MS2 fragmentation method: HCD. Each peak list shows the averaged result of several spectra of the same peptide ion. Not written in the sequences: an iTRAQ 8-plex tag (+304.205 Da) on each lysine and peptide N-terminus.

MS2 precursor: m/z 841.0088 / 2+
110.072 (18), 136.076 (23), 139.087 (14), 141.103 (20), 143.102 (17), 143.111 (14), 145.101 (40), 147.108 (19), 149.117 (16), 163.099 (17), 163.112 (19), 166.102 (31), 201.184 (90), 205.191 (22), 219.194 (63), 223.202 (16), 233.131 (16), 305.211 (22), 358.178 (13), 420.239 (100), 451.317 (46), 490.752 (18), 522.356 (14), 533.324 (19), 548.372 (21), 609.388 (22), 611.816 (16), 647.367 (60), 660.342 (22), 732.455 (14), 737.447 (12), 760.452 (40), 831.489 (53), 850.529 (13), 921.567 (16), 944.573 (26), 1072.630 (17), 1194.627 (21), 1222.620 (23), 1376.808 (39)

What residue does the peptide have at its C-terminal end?
Lysine, i.e. K.

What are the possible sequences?
DLNLALQSAK (0.99)

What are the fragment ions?
420.24 [b1] | 647.37 [b3] | 831.49 [b5] | 451.32 [y1] | 760.45 [b4] | 944.57 [b6] | 305.21 [tag ion] | 609.39 [y3] | 533.32 [b2] | 1072.63 [b7] | 921.57 [y6] | 522.36 [y2] | 732.46 [a4] | 850.53 [y5] | 737.45 [y4]

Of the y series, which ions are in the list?
y1, y2, y3, y4, y5 and y6.

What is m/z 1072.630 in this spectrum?
The ion b7 accounts for m/z 1072.630: the first 7 residues (DLNLALQ), charge 1+.

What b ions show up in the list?
b1, b2, b3, b4, b5, b6 and b7.